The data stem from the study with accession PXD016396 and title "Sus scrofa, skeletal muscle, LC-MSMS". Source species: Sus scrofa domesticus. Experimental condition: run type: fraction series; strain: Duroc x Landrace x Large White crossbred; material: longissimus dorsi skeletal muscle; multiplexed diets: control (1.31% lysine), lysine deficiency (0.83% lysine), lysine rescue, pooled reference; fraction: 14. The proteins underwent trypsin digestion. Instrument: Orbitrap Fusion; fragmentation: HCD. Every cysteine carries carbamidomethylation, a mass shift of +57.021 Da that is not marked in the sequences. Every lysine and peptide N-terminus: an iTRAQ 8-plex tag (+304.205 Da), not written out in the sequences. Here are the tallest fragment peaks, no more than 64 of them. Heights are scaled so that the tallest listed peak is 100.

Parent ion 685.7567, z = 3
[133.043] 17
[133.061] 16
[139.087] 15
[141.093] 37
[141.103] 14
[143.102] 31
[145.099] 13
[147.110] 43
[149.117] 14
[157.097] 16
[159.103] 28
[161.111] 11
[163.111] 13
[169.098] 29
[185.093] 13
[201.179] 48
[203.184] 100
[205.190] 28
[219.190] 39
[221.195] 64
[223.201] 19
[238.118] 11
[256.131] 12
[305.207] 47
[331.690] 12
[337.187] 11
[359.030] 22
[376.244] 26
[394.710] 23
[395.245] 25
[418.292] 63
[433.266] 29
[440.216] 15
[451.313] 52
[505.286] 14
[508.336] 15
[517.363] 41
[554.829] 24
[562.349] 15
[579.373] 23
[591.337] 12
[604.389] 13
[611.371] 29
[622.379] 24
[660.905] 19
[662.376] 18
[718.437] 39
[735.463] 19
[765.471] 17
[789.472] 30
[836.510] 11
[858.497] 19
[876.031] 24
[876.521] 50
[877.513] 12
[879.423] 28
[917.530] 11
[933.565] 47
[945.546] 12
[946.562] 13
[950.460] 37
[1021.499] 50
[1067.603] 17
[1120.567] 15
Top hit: AENGKLVINGK
Confidence: 99%
Next best: n/a
Modifications: only the fixed ones | Formula: C70[13C]21H159N24[15N]3O25 | Monoisotopic mass: 2054.2616 Da | Cleavages seen: 8 of 10 | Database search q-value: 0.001 | Residues whose order the peaks leave open: N3-K5
Labelled peaks:
- 376.244: b1
- 451.313: y1
- 505.286: b2
- 508.336: y2
- 554.829: b5^2
- 591.337: a3
- 611.371: b6^2
- 622.379: y3
- 660.905: b7^2
- 718.437: y4-NH3
- 735.463: y4
Likely interfering peptide: QTGACGAAVPASVQK (3+), giving y2 579.373, b4 662.376, y4 765.471, y5 836.510, b6 879.423, y6 933.565, b7 950.460, b8 1021.499, b9 1120.567